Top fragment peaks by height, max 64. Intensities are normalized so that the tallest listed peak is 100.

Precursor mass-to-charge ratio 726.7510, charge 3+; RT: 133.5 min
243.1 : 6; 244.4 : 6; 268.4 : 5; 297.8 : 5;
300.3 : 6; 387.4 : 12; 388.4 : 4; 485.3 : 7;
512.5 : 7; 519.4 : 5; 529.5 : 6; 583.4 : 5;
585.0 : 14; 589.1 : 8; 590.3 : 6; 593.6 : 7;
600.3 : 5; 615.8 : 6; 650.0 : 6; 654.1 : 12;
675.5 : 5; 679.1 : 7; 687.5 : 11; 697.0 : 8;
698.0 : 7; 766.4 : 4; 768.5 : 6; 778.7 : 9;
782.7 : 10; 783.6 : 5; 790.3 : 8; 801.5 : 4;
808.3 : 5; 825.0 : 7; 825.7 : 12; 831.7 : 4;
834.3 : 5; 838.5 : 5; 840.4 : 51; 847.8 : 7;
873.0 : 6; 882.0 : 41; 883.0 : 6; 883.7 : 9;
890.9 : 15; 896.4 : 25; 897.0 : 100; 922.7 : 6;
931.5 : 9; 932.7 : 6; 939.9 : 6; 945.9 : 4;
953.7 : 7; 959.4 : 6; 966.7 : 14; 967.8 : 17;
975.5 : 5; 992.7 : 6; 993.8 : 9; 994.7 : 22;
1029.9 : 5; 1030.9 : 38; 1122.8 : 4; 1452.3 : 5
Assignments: y4 = 387.4; y11^2 = 593.6; y12^2 +I = 650.0; y16^2 = 834.3; y17^2 +L = 890.9; b3 +DLA = 300.3; b5 +VL = 512.5; b6 +A = 583.4; b10 = 993.8; b13^2 +KQG = 654.1; b15^2 +EQ = 782.7; b16^2 +D = 840.4; b17^2 +I = 896.4; y19-H2O^2 = 966.7; y4 M+1 = 388.4
Sequences that fit:
- DLAVLALAIIKQGEQDIPGLT: 99%
Modifications: none; Calculated monoisotopic mass: 2177.2307 Da; Bonds covered: 10 of 20; Protein: Small ribosomal subunit protein eS6A (rps601, P05752); Organism: Schizosaccharomyces pombe; Order not fixed by the main ion series: D1-A3, L7-I9, K11-G13, E14-Q15, P18-T21

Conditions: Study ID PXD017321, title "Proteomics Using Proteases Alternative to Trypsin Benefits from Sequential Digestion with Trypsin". Sample origin: Schizosaccharomyces pombe OY26. Instrument = LTQ Orbitrap Elite; fragmentation = CID. Fragments were measured at unit resolution, so match them within 0.5 m/z.